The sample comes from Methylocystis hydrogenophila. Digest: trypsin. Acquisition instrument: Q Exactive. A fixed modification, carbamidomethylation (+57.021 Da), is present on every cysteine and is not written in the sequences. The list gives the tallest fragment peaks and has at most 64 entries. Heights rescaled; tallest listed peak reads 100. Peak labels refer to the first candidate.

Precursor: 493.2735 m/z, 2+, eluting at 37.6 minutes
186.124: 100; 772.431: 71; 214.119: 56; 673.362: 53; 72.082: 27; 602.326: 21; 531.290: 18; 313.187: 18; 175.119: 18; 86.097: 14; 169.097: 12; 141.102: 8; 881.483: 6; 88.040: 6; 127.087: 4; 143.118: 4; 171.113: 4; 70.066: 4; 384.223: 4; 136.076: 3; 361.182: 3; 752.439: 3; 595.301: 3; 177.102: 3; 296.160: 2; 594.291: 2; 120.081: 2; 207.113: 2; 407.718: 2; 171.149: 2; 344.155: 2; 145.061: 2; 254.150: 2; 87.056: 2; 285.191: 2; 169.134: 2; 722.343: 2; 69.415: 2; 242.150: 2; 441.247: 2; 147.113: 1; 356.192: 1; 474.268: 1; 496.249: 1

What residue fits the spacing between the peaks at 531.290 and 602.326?
The gap comes to 71.036. The residue that fits is alanine (A), residue mass 71.037.

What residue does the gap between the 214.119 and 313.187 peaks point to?
Observed 99.068, residue mass 99.068, matched to valine (V).

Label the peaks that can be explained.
{"y(1) +R": 175.119, "y(3) +AD": 361.182, "y(4) +L": 474.268, "y(5) +G": 531.290, "y(6) +A": 602.326, "y(7) +A": 673.362, "y(8) +V": 772.431, "b(2) +NV": 214.119, "b(3) +V": 313.187, "b(4) +A": 384.223, "y(3)-17": 344.155, "b(3)-17": 296.160, "a(1)": 87.056, "a(2)": 186.124, "a(3)": 285.191, "internal VA-28": 143.118, "internal VA": 171.113, "internal VAA": 242.150, "imm V": 72.082, "imm L/I": 86.097, "imm D": 88.040}

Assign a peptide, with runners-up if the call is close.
{"NVVAAGLADR": "99%"}

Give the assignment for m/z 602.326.
m/z 602.326, ion y(6), the last 6 residues (AGLADR), charge 1+.